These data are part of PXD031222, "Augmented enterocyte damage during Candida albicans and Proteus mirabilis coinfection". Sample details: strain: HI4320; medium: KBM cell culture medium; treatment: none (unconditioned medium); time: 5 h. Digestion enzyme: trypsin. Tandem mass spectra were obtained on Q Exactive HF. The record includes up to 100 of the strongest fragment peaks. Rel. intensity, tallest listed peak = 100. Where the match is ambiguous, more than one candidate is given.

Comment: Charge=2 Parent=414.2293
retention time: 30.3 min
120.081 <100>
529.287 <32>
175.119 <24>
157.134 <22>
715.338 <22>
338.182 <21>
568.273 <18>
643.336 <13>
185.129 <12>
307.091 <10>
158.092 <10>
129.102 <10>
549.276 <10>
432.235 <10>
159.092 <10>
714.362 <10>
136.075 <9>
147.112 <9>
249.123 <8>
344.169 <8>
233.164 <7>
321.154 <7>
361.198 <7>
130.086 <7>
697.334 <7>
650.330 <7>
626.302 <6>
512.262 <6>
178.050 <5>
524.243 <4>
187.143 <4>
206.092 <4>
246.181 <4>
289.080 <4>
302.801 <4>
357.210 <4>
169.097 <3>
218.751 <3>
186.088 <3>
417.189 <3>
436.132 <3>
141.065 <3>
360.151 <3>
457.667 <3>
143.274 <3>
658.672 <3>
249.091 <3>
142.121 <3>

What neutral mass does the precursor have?
826.444 Da, the result of (m/z minus 1.00728) times 2.

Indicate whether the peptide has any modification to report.
No, none to report.

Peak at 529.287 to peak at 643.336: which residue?
The interval measures 114.049 and matches asparagine (N), residue mass 114.043.

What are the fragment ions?
175.12 [y1]; 361.20 [y2]; 432.24 [y3]; 529.29 [y4]; 643.34 [y5]; 714.36 [y6]; 185.13 [b2]; 158.09 [y1-17]; 344.17 [y2-17]; 512.26 [y4-17]; 626.30 [y5-17]; 697.33 [y6-17]; 157.13 [a2]; 159.09 [immonium W]

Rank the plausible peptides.
#1 LANPAWR | 99%

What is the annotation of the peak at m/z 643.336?
That's y5 at m/z 643.336, in other words the last 5 residues (NPAWR), charge 1+.

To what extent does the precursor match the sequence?
Since the calculated m/z is 414.2298, the error works out to -1.1 ppm.

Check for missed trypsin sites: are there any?
There are none.